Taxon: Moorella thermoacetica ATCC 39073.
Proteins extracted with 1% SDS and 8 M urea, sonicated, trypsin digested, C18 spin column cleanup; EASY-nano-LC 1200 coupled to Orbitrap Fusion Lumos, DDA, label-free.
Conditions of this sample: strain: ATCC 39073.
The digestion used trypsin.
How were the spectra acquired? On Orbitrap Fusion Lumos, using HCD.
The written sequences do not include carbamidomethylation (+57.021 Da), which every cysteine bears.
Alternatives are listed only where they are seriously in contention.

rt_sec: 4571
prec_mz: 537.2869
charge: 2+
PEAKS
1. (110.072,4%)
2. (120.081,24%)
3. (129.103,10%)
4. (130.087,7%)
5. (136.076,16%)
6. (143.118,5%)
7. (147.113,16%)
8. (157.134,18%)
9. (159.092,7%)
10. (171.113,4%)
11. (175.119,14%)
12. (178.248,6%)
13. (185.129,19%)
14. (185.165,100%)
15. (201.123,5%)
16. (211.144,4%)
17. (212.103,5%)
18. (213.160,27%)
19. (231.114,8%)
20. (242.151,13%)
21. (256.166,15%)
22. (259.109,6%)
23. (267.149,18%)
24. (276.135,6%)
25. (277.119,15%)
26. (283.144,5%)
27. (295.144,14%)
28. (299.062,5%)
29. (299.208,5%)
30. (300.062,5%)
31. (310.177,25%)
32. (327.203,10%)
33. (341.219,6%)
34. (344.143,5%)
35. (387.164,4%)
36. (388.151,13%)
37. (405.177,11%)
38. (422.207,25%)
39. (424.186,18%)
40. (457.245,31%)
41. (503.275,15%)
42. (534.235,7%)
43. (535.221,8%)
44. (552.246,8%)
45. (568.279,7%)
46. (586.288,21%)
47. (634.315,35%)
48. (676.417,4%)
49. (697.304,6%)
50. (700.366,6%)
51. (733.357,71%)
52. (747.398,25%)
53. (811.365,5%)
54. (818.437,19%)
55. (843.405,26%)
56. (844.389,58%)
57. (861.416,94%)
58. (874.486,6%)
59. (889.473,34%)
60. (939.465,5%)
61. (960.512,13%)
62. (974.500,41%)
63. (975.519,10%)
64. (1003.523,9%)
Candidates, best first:
#1 VLQFEFYK | 99%
Modifications: none | Molecular formula: C54H76N10O13 | Theoretical neutral mass: 1072.5593 Da | Mass error: -0.1 ppm | Share of listed intensity explained: 63% | Bond coverage: 7 of 7 | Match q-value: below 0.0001 | From protein: Transposase (Moth_0681, Q2RKN5) | Location: 131-138 | Observed mass: 1072.559 Da | Order not fixed by the main ion series: none
Ions assigned:
  120.081 immonium F
  129.103 y1-H2O
  130.087 y1-NH3
  136.076 immonium Y
  147.113 y1
  185.165 a2
  213.160 b2
  242.151 int(LQ)
  259.109 int(FE-H2O)
  276.135 int(QF)
  277.119 int(FE)
  310.177 y2
  341.219 b3
  387.164 int(QFE-H2O)
  405.177 int(QFE)
  422.207 y6-H2O++
  424.186 int(FEF)
  457.245 y3
  552.246 int(QFEF)
  568.279 y4-H2O
  586.288 y4
  733.357 y5
  843.405 y6-H2O
  844.389 y6-NH3
  861.416 y6
  974.500 y7
Probable co-eluting peptide: LAAAIMAAWR (2+), giving y1 175.119, b2 185.129, b3 256.166, b4 327.203, y4 503.275, y5 634.315, y6 747.398, y7 818.437, y8 889.473, y9 960.512